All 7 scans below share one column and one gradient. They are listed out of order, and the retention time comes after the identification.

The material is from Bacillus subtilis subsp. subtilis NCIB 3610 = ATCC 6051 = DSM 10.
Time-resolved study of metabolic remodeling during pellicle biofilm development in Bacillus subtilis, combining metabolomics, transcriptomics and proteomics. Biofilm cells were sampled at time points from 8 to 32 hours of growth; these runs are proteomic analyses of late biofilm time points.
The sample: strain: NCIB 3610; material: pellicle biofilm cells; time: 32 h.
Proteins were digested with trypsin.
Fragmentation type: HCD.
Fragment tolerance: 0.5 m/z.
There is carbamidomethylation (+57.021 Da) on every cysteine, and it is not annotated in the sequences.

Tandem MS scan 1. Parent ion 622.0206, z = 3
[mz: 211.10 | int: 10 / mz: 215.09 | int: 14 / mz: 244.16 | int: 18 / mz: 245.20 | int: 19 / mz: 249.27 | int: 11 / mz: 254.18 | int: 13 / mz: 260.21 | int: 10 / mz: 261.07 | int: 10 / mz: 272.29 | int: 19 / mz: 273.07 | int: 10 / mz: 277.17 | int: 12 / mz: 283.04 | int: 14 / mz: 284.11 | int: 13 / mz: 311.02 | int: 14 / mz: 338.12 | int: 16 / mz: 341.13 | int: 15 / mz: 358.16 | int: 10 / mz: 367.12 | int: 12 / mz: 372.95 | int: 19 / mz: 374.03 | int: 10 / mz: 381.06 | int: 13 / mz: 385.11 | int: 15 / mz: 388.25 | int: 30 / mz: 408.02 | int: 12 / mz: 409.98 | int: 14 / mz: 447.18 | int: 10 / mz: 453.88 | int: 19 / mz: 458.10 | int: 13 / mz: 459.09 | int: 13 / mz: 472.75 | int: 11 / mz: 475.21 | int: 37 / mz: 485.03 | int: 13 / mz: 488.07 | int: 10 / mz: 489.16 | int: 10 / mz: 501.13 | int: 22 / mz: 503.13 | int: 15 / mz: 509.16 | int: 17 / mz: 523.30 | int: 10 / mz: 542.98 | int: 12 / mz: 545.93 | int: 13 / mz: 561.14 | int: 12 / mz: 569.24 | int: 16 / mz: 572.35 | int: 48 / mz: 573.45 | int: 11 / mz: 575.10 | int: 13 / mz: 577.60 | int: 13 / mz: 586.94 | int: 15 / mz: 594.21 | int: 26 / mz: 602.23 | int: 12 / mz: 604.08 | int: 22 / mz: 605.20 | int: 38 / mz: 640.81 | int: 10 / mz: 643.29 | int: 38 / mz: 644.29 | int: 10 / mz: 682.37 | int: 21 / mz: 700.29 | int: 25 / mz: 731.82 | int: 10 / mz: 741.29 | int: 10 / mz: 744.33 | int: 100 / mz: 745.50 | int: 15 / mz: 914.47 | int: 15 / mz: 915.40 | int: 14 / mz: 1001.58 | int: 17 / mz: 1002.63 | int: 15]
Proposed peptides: {"VATLSDIYSGITAAIGALK": "99%"}
Peak annotations:
244.16  a3
260.21  y2
367.12  b4-H2O
385.11  b4
388.25  y4
501.13  y5 or y11++
569.24  b6-H2O
572.35  y6
573.45  y6 isotope
643.29  y7
644.29  y7 isotope
682.37  b14++ or b7-H2O
700.29  b7
744.33  y8
745.50  y8 isotope
914.47  y10
1001.58  y11
RT: 71.1 min

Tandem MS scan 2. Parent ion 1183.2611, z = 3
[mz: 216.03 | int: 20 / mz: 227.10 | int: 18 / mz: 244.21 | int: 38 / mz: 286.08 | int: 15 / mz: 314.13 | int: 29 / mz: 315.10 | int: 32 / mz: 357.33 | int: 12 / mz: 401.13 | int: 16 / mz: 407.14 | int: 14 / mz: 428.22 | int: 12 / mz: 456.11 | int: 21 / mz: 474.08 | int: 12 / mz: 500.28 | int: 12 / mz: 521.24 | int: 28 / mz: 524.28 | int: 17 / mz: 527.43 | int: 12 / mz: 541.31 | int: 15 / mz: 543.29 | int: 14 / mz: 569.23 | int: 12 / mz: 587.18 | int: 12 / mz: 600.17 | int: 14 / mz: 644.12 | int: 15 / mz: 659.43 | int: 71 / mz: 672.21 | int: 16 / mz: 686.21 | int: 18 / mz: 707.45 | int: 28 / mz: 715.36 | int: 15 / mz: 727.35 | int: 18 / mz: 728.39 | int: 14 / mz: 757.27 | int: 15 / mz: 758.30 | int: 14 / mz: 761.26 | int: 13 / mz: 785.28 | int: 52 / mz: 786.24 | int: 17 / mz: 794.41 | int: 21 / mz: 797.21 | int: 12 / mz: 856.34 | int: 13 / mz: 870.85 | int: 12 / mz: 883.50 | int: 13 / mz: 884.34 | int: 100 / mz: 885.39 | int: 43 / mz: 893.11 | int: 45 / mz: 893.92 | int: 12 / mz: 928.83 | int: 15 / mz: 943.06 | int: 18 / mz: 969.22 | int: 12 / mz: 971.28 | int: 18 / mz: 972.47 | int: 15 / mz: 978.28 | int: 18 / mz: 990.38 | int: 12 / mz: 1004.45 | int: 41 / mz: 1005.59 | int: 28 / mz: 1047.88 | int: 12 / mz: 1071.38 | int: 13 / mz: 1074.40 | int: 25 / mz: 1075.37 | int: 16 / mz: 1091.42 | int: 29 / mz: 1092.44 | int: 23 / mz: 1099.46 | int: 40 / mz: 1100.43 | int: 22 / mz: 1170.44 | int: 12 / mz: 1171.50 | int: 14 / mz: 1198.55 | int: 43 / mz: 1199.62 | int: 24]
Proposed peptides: {"ALDRESIVSQVLDGDGEVAYIPESPLSWNYPK": "99%"}
Peak annotations:
227.10  y2-NH3
244.21  y2
407.14  y3
456.11  b4
521.24  y4
659.43  y11++
672.21  b6
707.45  y5
785.28  b7
786.24  b7 isotope
794.41  y6
884.34  b8
885.39  b8 isotope
893.11  b17++
971.28  b9
978.28  b19++
1004.45  y8
1005.59  y8 isotope
1074.40  y9-NH3
1075.37  y9-NH3 isotope
1091.42  y9
1092.44  y9 isotope
1099.46  b10
1100.43  b10 isotope
1198.55  b11
1199.62  b11 isotope
RT: 61.4 min

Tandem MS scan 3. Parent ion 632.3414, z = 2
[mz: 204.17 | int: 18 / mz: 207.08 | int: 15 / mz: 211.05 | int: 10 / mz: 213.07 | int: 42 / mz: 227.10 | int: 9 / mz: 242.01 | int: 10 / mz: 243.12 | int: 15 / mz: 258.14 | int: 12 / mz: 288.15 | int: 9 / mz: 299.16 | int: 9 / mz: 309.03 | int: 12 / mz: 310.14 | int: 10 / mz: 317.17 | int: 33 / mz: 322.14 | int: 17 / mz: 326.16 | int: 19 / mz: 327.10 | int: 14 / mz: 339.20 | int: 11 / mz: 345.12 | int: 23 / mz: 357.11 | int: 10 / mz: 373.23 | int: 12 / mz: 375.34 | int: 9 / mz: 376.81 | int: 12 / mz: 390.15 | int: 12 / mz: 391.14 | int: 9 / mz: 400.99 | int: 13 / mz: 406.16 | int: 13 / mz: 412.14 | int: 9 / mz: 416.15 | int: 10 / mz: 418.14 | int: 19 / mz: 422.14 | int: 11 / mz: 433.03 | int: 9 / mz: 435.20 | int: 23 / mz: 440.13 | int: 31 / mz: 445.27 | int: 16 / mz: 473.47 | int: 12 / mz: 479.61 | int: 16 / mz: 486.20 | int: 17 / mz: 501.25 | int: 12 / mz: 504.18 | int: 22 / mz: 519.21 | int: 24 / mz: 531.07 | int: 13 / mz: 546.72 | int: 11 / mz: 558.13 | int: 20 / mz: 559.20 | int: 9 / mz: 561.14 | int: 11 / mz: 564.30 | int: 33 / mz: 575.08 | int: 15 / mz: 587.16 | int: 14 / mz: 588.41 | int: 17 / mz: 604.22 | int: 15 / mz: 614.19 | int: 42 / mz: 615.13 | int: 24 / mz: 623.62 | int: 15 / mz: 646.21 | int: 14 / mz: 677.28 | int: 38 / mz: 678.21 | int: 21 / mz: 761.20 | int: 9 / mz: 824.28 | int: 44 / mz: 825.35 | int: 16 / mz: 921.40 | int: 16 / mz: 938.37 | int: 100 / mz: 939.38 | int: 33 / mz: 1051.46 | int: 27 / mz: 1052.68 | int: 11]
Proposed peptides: {"DPINFLELFR": "99%"}
Peak annotations:
213.07  b2
322.14  y2
326.16  b3
339.20  y5++
412.14  a4
418.14  y3-NH3
422.14  b4-H2O
435.20  y3
440.13  b4
564.30  y4
587.16  b5
677.28  y5
678.21  y5 isotope
824.28  y6
825.35  y6 isotope
921.40  y7-NH3
938.37  y7
939.38  y7 isotope
1051.46  y8
RT: 67.2 min

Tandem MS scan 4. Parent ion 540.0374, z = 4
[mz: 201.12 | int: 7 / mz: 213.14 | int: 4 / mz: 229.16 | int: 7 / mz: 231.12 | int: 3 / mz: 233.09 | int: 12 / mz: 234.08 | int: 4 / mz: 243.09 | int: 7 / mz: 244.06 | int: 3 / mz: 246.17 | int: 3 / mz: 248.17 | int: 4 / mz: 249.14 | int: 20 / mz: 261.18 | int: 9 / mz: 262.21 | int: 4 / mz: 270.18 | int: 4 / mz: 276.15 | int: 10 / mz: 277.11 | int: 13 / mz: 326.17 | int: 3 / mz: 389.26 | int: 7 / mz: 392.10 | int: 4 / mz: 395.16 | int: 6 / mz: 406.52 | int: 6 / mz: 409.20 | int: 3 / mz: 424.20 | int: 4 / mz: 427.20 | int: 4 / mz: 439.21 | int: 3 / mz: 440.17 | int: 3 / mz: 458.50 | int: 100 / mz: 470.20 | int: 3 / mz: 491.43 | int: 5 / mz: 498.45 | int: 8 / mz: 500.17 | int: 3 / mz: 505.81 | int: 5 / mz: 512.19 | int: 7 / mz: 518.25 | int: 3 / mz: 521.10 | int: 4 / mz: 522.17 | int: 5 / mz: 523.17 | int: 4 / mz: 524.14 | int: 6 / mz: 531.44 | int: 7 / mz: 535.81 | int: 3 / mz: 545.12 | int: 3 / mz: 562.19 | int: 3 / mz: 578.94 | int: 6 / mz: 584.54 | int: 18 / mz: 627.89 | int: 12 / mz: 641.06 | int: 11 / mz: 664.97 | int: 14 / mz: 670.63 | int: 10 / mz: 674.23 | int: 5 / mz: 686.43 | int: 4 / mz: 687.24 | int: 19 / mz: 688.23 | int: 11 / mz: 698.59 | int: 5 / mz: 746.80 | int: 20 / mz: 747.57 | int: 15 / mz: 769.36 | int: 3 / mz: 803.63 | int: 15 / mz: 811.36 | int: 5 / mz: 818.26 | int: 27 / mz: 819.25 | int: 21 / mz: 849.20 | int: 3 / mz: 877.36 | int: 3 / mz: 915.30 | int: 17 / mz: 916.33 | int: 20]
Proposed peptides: {"FEFKLPDIGEGIHEGEIVK": "99%"}
Peak annotations:
246.17  y2
249.14  a2
277.11  b2
424.20  b3
491.43  y9++
584.54  y11++
627.89  y17+++
641.06  y12++
698.59  y13++
746.80  y14++
803.63  y15++
811.36  y7
877.36  b7
RT: 51.0 min

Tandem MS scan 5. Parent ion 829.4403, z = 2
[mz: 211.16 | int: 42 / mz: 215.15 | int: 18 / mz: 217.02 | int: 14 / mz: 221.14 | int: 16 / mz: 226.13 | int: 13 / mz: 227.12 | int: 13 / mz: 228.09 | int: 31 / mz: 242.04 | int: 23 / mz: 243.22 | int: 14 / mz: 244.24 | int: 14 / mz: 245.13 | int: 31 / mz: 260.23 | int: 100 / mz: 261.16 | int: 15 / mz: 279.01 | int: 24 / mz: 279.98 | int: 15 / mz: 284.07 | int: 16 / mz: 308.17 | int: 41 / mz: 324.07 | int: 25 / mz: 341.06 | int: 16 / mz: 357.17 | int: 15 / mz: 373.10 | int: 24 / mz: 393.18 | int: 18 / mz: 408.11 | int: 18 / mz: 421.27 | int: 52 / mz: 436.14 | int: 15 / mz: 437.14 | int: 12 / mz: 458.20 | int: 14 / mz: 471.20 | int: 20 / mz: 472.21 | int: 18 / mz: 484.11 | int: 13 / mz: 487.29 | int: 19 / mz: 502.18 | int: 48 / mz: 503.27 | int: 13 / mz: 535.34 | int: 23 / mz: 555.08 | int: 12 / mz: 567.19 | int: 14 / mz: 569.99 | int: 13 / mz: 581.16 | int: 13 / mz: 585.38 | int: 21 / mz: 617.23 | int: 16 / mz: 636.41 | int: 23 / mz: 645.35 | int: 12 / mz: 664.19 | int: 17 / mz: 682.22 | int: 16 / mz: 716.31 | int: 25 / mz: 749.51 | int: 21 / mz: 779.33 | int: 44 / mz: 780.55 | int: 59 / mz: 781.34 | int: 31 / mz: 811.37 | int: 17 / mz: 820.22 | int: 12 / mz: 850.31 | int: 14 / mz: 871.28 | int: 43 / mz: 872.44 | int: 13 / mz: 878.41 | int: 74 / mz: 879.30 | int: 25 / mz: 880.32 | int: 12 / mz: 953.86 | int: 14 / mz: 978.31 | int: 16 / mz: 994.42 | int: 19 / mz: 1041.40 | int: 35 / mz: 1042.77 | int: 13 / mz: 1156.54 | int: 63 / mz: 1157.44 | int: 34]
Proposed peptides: {"PPILNEDVYDEIIK": "98%"}
Peak annotations:
260.23  y2
308.17  b3
373.10  y3
393.18  a4
421.27  b4
502.18  y4
503.27  y4 isotope
535.34  b5
617.23  y5
636.41  a6
664.19  b6
779.33  b7
780.55  y6
878.41  b8
994.42  y8
1041.40  b9
1156.54  b10
1157.44  b10 isotope
RT: 66.9 min

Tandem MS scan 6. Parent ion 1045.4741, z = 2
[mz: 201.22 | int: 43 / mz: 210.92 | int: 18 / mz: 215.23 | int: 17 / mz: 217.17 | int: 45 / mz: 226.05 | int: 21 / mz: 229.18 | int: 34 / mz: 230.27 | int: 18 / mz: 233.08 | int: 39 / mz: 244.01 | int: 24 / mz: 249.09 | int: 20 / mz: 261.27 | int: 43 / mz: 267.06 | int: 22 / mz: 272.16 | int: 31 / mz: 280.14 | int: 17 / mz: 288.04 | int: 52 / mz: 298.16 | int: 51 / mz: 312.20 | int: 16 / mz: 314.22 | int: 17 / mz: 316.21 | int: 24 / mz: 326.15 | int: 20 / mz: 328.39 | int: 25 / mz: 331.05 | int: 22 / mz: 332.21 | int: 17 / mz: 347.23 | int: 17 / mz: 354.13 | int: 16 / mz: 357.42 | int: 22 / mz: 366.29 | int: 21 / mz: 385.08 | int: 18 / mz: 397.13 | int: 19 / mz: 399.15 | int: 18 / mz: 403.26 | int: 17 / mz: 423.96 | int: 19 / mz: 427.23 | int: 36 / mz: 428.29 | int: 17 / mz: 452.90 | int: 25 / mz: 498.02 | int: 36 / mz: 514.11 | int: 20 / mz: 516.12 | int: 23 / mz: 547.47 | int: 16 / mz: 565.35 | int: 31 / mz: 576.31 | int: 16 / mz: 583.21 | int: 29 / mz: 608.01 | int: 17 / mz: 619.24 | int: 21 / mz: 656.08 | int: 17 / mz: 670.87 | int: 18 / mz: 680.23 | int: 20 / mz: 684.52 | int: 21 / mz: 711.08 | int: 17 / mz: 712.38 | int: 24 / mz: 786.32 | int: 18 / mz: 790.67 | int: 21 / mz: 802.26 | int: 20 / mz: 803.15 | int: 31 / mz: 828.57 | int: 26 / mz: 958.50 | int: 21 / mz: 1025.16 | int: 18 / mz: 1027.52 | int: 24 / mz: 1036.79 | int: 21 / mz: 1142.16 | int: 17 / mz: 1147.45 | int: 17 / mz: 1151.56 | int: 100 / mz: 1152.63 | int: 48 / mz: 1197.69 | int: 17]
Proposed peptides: {"DLSEAPYYPDDLQSYWK": "99%"}
Peak annotations:
201.22  a2
229.18  b2
288.04  a3
298.16  b3-H2O
316.21  b3
427.23  b4-H2O
516.12  b5
565.35  y4-H2O
576.31  y9++
583.21  y4
1036.79  precursor-H2O++
1151.56  y9
1152.63  y9 isotope
RT: 51.3 min

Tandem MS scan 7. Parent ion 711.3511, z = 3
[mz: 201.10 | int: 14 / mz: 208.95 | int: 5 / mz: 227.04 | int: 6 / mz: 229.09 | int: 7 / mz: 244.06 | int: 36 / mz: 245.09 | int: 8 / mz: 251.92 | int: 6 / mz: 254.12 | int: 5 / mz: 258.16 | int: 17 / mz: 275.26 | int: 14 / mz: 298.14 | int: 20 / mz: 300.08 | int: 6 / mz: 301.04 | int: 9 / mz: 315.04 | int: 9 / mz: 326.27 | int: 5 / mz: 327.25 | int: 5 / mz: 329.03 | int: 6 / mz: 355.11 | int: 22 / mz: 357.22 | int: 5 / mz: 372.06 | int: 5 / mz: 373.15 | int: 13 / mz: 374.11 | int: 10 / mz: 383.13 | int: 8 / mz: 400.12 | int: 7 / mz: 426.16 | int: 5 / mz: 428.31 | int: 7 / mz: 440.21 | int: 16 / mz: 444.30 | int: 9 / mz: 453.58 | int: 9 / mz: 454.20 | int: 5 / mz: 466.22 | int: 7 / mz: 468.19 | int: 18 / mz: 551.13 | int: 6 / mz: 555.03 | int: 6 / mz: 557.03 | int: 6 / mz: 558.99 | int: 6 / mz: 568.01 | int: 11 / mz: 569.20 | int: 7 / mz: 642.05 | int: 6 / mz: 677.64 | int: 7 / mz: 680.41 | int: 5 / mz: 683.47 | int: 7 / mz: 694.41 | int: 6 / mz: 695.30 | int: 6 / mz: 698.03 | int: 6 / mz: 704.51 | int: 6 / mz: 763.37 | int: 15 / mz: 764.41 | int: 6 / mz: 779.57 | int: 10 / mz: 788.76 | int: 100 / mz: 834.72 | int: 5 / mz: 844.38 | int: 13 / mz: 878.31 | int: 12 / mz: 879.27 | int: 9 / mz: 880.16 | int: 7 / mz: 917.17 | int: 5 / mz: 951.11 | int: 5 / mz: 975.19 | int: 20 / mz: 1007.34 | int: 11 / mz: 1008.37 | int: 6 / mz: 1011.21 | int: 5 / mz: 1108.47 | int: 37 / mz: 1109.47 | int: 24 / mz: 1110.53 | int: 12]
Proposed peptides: {"ALDGAEPAEGITEDSSNTVKK": "99%"}
Peak annotations:
258.16  y2-NH3
275.26  y2
300.08  b3
428.31  b5
557.03  b6
704.51  y13++
763.37  y7
764.41  y7 isotope
788.76  y15++
878.31  y8
1007.34  y9
1008.37  y9 isotope
1108.47  y10
1109.47  y10 isotope
RT: 28.3 min